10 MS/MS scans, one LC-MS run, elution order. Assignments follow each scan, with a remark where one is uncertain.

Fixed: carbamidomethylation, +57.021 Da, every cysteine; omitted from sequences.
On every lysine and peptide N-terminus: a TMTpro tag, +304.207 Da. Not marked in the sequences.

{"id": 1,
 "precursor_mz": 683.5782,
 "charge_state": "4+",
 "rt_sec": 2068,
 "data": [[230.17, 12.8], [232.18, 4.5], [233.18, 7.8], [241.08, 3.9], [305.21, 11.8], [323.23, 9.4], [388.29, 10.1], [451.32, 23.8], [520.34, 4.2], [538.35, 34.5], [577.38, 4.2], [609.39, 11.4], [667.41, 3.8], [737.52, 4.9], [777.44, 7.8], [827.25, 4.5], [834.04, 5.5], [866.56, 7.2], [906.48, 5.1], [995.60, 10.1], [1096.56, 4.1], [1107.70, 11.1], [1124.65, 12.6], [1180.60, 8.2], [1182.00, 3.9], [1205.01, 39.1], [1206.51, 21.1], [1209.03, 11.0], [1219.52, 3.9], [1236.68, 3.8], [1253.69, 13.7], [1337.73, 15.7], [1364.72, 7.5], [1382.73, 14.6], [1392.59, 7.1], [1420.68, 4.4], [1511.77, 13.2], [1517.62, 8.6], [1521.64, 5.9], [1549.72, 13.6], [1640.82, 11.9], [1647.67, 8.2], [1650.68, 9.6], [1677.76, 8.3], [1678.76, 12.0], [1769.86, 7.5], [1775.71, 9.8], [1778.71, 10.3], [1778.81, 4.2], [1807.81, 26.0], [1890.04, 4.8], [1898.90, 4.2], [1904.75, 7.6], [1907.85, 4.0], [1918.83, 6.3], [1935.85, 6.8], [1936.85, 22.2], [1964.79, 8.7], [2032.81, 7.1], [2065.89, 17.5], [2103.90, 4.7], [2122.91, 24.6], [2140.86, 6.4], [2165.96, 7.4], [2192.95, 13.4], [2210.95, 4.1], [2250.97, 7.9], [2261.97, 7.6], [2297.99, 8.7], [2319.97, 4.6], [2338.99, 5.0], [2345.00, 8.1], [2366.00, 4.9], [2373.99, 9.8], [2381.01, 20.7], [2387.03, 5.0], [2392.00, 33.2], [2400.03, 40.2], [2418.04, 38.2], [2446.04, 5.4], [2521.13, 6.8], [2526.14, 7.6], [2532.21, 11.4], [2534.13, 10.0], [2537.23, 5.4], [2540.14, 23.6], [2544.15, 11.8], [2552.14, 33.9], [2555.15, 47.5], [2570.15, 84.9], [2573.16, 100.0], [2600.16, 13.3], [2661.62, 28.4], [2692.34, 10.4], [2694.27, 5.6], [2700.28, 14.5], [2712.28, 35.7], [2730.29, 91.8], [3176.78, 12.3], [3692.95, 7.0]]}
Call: KEEEEEEEEEEGASK with a calcium ion in place of two protons (+37.947 Da) (unlocalised)
Chance of being right: 90%
Peak identities:
intact tag 305.21
y1 451.32
y2-H2O 520.34
y2 538.35
y3 609.39
b1 737.52
y5-H2O 777.44
b2 866.56
y6-H2O 906.48
b3 995.60
b4 1124.65
b5 1253.69
b6-H2O 1364.72
b6 1382.73
b7 1549.72
b8 1678.76
b9 1807.81
b10-H2O 1918.83
b10 1936.85
b11 2065.89
b12 2122.91

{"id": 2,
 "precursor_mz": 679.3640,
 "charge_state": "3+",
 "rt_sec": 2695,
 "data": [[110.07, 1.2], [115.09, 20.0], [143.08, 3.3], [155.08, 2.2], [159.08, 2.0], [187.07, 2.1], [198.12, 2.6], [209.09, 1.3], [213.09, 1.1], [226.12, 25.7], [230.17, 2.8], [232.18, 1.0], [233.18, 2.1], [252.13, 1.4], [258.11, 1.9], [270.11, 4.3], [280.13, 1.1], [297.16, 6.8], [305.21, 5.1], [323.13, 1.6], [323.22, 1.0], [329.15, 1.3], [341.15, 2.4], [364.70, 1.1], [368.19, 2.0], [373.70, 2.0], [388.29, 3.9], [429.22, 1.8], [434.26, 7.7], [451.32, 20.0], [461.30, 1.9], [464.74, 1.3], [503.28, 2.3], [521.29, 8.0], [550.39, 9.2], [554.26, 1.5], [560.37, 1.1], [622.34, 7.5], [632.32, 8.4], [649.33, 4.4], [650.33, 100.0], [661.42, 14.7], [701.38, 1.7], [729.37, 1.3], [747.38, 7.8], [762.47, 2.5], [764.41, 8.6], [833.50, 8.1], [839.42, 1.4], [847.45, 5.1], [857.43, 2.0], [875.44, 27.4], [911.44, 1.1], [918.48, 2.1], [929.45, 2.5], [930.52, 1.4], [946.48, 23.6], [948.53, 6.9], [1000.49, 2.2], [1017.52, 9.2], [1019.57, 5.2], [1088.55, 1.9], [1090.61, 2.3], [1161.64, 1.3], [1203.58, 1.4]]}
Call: ESEPQAAADATE[Dehydrated]VK
Chance of being right: 70%
Competing matches: ESEPQAAADAT[Dehydrated]EVK (20%)
Too few site-determining ions to place the modification firmly.
Peak identities (best match):
int AA-CO 115.09
int AA 143.08
int AD-CO 159.08
int AD 187.07
int PQ-CO 198.12
int TE[Dehydrated] 213.09
int PQ 226.12
int AAD 258.11
int PQA 297.16
intact tag 305.21
int AAAD 329.15
int PQAA 368.19
b1 434.26
y1 451.32
b2-H2O 503.28
b2 521.29
y2 550.39
int PQAAAD 554.26
a3 622.34
b3-H2O 632.32
b3 650.33
y3 661.42
b4-H2O 729.37
b4 747.38
y4 762.47
y5 833.50
a5 847.45
b5-H2O 857.43
b5 875.44
a6 918.48
b6-NH3 929.45
y6-H2O 930.52
b6 946.48
y6 948.53
b7-NH3 1000.49
b7 1017.52
y7 1019.57
b8 1088.55
y8 1090.61
y9 1161.64
b9 1203.58

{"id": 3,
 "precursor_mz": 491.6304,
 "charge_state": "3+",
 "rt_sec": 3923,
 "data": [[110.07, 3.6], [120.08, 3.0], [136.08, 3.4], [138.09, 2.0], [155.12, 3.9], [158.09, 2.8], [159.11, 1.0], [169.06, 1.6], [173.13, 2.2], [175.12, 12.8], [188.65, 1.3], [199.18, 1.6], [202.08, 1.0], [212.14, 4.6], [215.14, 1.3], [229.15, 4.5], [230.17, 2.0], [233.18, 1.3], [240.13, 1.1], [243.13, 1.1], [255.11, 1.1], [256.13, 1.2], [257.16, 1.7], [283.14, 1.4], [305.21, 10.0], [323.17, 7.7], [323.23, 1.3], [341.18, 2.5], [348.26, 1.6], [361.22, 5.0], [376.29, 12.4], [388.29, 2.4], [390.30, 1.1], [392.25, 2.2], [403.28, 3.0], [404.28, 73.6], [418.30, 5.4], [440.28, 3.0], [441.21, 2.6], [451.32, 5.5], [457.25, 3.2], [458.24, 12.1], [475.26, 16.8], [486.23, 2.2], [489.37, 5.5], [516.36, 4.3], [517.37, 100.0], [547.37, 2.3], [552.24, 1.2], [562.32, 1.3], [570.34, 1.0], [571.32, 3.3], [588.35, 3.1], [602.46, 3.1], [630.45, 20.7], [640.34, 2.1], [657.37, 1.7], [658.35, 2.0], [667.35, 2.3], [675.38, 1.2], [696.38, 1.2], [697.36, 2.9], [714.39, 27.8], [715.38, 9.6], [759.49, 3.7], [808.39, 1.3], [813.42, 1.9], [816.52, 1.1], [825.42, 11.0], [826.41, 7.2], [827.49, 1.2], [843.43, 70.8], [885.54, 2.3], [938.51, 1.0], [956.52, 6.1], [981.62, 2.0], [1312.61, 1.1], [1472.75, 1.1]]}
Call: VLIEGS[Dehydrated]INSVR
Chance of being right: 90%
Peak identities:
y1-NH3 158.09
y1 175.12
int NS 202.08
int IE-CO 215.14
int GS[Dehydrated]I 240.13
int IE 243.13
y2-NH3 257.16
intact tag 305.21
y3 361.22
a1 376.29
b1 404.28
y4-H2O 457.25
y4-NH3 458.24
y4 475.26
a2 489.37
b2 517.37
y5-H2O 570.34
y5-NH3 571.32
y5 588.35
a3 602.46
b3 630.45
y6-NH3 640.34
y6 657.37
y7-H2O 696.38
y7-NH3 697.36
y7 714.39
b4 759.49
b5 816.52
y8-H2O 825.42
y8-NH3 826.41
y8 843.43
b6 885.54
y9-H2O 938.51
y9 956.52

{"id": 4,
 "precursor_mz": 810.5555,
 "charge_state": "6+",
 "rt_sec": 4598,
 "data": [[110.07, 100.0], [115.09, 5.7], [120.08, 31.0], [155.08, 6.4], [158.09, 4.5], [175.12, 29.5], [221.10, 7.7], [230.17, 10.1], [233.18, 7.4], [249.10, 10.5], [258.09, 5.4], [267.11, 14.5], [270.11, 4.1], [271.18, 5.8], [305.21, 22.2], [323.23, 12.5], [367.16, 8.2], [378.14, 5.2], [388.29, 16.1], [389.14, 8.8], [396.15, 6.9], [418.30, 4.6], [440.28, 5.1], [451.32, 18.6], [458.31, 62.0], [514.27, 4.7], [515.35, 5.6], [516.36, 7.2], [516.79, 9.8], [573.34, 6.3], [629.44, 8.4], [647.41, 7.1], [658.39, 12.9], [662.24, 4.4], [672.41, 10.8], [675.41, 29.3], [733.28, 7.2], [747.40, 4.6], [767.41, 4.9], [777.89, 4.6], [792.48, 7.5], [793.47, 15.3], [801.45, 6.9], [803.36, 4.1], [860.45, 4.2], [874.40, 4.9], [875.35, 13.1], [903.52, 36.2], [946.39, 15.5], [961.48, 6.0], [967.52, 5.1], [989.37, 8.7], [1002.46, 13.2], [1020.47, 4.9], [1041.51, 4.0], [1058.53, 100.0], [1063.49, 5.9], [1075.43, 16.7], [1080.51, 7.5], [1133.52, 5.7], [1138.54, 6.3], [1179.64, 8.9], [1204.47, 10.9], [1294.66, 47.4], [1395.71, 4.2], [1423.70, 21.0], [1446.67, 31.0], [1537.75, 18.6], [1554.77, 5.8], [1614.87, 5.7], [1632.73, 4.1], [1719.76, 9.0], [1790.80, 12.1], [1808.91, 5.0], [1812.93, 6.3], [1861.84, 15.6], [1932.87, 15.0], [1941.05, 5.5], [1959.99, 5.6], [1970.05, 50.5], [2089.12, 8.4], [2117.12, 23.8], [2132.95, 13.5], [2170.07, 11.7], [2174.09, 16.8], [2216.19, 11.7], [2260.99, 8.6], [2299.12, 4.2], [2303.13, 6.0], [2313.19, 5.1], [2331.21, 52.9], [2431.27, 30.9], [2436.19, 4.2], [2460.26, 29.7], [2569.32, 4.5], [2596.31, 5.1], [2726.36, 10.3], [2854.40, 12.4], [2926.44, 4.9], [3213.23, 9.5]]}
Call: RVDIDEFDENKFVDEHEEAAAASGEPGPDPCEVDGLLR with a sodium ion in place of a proton (+21.982 Da) (unlocalised)
Chance of being right: 90%
Peak identities:
imm. H 110.07
imm. F 120.08
int PG 155.08
y1-NH3 158.09
y1 175.12
int EH-H2O 249.10
int PC 258.09
int EH 267.11
y2-NH3 271.18
intact tag 305.21
int EHE-H2O 378.14
int PGPD[Cation:Na] 389.14
int EHE 396.15
y4 458.31
b6 2+ 516.79
y5 573.34
b3-NH3 658.39
y6 672.41
b3 675.41
y7 801.45
b5 903.52
y8 961.48
y20 2+ 1002.46
y9-NH3 1041.51
y9 1058.53
b7 1179.64
b8 1294.66
a9 1395.71
b9 1423.70
y13 1446.67
b10 1537.75
y15 1632.73
y16 1719.76
y17 1790.80
y18 1861.84
y19 1932.87
b11 1970.05
a12 2089.12
b12 2117.12
y21 2132.95
b13 2216.19
b14-H2O 2313.19
b14 2331.21
b15 2460.26
b17 2726.36
b19 2926.44

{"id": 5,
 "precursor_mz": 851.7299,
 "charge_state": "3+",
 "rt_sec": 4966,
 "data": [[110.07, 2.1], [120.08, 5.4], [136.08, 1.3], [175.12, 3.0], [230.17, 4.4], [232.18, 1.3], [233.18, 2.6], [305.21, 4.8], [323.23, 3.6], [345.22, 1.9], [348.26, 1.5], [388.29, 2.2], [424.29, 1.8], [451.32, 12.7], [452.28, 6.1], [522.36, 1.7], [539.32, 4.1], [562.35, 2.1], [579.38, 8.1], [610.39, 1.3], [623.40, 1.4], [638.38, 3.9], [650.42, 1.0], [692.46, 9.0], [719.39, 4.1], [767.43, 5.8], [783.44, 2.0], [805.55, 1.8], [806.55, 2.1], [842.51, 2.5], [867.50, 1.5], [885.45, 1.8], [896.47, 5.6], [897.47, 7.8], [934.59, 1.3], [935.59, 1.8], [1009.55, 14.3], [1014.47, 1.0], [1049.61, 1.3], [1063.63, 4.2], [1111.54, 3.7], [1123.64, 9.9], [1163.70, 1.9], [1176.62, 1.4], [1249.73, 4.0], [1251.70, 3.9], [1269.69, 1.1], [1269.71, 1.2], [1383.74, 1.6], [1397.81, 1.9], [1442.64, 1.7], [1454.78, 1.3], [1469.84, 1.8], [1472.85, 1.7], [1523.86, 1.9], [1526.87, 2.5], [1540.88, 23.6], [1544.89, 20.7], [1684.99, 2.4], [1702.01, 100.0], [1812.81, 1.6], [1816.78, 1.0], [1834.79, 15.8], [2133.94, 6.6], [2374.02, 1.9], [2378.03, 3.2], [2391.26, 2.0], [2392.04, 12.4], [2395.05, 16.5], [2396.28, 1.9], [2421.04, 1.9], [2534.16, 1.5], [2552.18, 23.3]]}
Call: DALDGPSMEAEPEYTFEGLR + a sodium ion in place of a proton (+21.982 Da) (site open)
Chance of being right: 40%
Competing matches: other (60%)
Peak identities:
imm. F 120.08
imm. Y 136.08
y1 175.12
intact tag 305.21
y3 345.22
b4 719.39
y7 885.45
y9 1111.54
b11 1442.64
y16-H2O 1816.78
y16 1834.79
y19 2133.94

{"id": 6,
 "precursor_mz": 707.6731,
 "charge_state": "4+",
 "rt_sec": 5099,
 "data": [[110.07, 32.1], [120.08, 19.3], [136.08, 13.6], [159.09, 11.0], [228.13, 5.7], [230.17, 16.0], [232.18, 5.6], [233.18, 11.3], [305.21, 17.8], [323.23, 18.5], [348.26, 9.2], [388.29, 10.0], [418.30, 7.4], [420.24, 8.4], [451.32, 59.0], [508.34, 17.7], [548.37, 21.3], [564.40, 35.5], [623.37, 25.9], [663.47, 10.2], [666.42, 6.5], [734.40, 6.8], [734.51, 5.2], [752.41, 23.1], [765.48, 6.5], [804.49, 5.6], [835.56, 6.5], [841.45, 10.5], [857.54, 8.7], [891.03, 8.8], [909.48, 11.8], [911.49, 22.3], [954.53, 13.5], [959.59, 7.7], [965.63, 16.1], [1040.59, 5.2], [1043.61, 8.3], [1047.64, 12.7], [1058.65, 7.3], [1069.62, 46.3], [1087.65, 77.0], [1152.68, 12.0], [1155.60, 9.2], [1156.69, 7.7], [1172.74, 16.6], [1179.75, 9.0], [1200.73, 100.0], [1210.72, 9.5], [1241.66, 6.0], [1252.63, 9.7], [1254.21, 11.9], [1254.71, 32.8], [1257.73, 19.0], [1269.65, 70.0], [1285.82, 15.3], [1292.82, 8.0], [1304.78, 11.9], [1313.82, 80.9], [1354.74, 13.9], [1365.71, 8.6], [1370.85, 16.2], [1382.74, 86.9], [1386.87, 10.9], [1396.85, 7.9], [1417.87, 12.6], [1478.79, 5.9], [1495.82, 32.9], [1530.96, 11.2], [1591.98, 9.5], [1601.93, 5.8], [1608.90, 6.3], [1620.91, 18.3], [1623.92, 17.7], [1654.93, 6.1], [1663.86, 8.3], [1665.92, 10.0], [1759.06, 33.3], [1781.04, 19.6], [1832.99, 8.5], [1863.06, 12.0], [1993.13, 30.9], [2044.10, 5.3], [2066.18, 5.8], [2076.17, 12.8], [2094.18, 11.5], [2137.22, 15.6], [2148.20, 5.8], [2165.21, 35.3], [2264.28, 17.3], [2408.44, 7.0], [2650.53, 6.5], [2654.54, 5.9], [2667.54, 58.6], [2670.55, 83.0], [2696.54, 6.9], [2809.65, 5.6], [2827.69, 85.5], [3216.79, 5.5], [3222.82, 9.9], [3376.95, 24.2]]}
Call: DIKPQNLLLDPDTAVLK with a sodium ion in place of a proton (+21.982 Da); the site is not settled
Chance of being right: 90%
Peak identities:
intact tag 305.21
b1 420.24
y1 451.32
y2 564.40
y3 663.47
y4 734.51
y5 835.56
b10 2+ 891.03
b3 965.63
y7 1047.64
b5-H2O 1172.74
b6 1304.78
b7 1417.87
b8 1530.96
y12-NH3 1620.91
b10 1781.04
y14 1863.06
b12 1993.13
a13 2066.18
b13-H2O 2076.17
b13 2094.18
a14 2137.22
b14-NH3 2148.20
b14 2165.21
b15 2264.28
y16 2408.44
precursor 2827.69

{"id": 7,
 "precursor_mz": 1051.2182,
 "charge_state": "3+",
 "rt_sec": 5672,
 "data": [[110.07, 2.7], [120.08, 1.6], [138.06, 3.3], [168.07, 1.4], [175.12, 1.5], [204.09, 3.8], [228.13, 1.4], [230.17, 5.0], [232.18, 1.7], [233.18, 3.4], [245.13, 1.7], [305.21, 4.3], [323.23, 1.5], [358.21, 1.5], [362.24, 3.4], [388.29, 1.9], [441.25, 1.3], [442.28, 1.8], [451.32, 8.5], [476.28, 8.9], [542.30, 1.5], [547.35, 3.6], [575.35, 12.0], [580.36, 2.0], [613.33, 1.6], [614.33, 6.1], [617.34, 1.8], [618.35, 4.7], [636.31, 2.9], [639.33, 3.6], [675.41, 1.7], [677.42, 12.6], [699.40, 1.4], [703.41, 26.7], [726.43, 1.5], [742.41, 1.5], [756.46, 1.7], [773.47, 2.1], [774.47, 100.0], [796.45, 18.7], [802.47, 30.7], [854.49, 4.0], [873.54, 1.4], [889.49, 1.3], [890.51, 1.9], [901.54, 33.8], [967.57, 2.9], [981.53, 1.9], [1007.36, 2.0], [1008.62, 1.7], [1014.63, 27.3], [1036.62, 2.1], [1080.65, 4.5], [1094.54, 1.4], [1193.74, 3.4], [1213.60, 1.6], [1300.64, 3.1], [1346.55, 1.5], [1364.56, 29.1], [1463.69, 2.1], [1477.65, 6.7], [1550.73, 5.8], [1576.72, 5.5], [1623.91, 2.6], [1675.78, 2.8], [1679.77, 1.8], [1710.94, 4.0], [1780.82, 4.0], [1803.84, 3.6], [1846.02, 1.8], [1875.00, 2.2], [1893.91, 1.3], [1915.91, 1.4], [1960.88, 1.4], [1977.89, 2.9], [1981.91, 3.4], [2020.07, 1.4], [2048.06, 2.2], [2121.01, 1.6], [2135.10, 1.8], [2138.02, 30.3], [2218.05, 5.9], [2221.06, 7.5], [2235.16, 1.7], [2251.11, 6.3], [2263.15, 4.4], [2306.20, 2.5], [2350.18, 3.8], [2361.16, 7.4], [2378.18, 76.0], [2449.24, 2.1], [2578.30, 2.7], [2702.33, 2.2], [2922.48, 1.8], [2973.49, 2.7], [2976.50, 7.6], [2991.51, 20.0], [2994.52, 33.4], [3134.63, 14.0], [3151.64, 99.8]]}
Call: no peptide assigned

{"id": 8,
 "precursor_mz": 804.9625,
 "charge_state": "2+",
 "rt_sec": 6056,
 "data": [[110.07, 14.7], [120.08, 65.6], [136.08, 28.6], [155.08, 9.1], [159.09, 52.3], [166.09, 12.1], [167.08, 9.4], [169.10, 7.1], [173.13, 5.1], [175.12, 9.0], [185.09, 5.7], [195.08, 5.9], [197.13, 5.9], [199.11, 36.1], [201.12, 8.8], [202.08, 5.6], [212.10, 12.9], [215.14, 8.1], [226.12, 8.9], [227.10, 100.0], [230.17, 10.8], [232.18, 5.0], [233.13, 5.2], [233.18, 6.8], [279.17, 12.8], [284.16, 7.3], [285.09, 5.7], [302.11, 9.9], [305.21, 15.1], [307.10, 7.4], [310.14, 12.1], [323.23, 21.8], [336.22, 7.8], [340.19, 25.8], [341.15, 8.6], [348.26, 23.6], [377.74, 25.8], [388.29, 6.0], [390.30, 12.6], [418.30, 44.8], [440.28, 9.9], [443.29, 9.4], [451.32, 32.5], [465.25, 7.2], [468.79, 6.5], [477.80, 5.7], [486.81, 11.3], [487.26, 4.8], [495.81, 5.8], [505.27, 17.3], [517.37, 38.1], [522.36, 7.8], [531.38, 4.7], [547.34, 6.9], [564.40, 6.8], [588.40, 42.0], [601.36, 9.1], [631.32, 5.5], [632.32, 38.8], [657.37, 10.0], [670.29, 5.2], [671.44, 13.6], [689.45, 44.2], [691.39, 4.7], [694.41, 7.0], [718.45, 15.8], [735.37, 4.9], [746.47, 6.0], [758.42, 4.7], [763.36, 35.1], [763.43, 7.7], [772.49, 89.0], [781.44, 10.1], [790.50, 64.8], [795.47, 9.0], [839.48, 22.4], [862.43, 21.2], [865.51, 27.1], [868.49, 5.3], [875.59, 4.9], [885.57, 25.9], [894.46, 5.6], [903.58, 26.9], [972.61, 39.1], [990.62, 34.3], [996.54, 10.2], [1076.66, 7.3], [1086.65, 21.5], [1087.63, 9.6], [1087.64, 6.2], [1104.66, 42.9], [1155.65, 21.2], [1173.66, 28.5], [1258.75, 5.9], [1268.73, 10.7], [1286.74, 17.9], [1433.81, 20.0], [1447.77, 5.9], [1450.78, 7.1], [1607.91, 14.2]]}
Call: IVATTLSNPELF
Chance of being right: 99%
Peak identities:
imm. F 120.08
y1 166.09
y2 279.17
intact tag 305.21
int PEL 340.19
int NPE 341.15
a1 390.30
b1 418.30
y4-H2O 487.26
y4 505.27
b2 517.37
b3 588.40
b4-H2O 671.44
b4 689.45
b5-H2O 772.49
b5 790.50
a6 875.59
b6-H2O 885.57
b6 903.58
b7-H2O 972.61
b7 990.62
a8 1076.66
b8-H2O 1086.65
b8-NH3 1087.63
b8 1104.66

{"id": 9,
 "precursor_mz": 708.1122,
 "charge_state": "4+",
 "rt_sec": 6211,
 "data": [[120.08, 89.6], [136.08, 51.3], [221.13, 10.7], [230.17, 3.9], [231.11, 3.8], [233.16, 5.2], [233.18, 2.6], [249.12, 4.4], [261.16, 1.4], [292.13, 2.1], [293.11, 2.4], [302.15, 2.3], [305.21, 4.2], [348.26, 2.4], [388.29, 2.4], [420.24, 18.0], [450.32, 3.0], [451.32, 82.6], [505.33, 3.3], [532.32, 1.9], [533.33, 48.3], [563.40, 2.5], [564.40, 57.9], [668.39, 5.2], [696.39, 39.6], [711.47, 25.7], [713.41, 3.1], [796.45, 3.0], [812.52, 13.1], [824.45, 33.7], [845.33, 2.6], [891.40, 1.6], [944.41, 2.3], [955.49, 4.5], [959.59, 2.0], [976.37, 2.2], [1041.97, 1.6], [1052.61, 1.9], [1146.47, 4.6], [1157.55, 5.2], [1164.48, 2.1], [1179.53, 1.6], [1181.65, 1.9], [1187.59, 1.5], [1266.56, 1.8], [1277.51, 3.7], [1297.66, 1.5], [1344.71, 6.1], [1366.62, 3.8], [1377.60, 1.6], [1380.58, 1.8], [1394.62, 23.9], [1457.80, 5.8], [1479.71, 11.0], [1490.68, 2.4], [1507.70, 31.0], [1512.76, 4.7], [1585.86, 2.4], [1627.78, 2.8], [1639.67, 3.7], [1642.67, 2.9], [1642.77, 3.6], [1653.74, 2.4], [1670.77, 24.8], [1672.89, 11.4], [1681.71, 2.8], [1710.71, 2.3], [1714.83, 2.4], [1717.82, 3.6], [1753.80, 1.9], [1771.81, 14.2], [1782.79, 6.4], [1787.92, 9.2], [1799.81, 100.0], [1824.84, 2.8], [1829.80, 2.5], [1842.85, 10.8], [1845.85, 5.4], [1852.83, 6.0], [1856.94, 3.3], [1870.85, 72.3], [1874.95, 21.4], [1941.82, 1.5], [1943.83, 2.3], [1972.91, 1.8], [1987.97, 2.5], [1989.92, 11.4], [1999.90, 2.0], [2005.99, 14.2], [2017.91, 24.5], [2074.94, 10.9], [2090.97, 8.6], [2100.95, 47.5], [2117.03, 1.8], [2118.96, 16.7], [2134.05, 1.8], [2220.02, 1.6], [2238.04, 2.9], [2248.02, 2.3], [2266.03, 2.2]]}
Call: DLYQMSDSQLYEAFTFLK with a sodium ion in place of a proton (+21.982 Da); the site is not settled
Chance of being right: 90%
Peak identities:
imm. F 120.08
imm. Y 136.08
int FT-CO 221.13
int FT-H2O 231.11
int FL-CO 233.16
int FT 249.12
int FL 261.16
int YQ 292.13
intact tag 305.21
b1 420.24
y1 451.32
a2 505.33
b2 533.33
y2 564.40
a3 668.39
b3 696.39
y3 711.47
a4 796.45
y4 812.52
b4 824.45
b5 955.49
y5 959.59
b7 1157.55
y7 1181.65
y8 1344.71
y9 1457.80
y10 1585.86
y11 1672.89
a12 1771.81
b12-NH3 1782.79
y12 1787.92
b12 1799.81
a13 1842.85
b13-H2O 1852.83
y13-H2O 1856.94
b13 1870.85
y13 1874.95
y14-H2O 1987.97
a14 1989.92
b14-H2O 1999.90
y14 2005.99
b14 2017.91
a15 2090.97
b15-H2O 2100.95
y15-NH3 2117.03
b15 2118.96
y15 2134.05
a16 2238.04
b16-H2O 2248.02
b16 2266.03

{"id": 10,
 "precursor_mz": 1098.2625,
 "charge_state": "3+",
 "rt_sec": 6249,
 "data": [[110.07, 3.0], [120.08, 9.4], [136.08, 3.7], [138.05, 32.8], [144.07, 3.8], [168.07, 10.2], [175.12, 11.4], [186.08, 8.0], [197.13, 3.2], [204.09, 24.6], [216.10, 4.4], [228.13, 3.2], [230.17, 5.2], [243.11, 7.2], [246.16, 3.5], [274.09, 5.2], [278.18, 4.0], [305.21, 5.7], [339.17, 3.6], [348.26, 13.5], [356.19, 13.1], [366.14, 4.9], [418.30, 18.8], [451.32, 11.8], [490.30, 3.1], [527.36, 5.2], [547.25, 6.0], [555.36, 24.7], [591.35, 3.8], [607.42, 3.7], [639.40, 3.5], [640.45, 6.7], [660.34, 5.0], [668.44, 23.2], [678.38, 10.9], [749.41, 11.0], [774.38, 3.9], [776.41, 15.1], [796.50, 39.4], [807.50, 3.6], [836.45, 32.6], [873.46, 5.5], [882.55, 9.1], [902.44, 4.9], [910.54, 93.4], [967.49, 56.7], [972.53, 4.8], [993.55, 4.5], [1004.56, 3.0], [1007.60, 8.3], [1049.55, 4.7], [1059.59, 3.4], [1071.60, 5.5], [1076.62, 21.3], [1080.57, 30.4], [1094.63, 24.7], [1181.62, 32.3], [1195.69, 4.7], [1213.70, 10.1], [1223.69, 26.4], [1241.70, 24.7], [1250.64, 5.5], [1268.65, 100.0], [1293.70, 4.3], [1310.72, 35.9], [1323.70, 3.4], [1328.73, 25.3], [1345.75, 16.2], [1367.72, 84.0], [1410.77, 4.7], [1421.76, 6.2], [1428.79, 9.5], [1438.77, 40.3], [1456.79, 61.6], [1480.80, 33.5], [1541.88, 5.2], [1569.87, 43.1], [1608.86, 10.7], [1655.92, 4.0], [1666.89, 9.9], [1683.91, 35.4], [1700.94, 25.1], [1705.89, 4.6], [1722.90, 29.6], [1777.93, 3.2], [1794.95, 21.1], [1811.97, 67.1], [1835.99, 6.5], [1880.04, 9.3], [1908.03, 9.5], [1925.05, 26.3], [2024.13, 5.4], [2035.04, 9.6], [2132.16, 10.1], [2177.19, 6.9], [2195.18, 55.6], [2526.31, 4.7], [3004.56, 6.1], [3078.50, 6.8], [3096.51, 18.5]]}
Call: LHIQNPSFSQINQLVSTIMSASTTTLR isolated at M+1
Chance of being right: 99%
Peak identities:
imm. H 110.07
imm. F 120.08
y1 175.12
int SQ 216.10
int IN 228.13
int QN 243.11
b2 2+ 278.18
intact tag 305.21
int IQN 356.19
b1 418.30
y4 490.30
a2 527.36
int PSFSQ 547.25
b2 555.36
y5 591.35
a3 640.45
int PSFSQI 660.34
b3 668.44
y6 678.38
y7 749.41
b4 796.50
y8 836.45
a5 882.55
b5 910.54
y9 967.49
b6 1007.60
b7-H2O 1076.62
y10 1080.57
b7 1094.63
y11 1181.62
a8 1213.70
b8-H2O 1223.69
b8 1241.70
y12-H2O 1250.64
y12 1268.65
b9-H2O 1310.72
b9 1328.73
y13 1367.72
a10 1428.79
b10-H2O 1438.77
b10 1456.79
y14 1480.80
a11 1541.88
b11 1569.87
y15 1608.86
a12 1655.92
b12-NH3 1666.89
b12 1683.91
y16 1722.90
b13-NH3 1794.95
b13 1811.97
y17 1835.99
b14-NH3 1908.03
b14 1925.05
b15 2024.13
b17-NH3 2195.18
b25 3004.56

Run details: Sample from Rattus norvegicus. Experimental condition: material: hippocampus; time: aged (70 weeks old at start); tmt mix: ethanol gavage and water gavage rats; fraction: 8. For digestion, trypsin was used. Spectrometer: Q Exactive HF.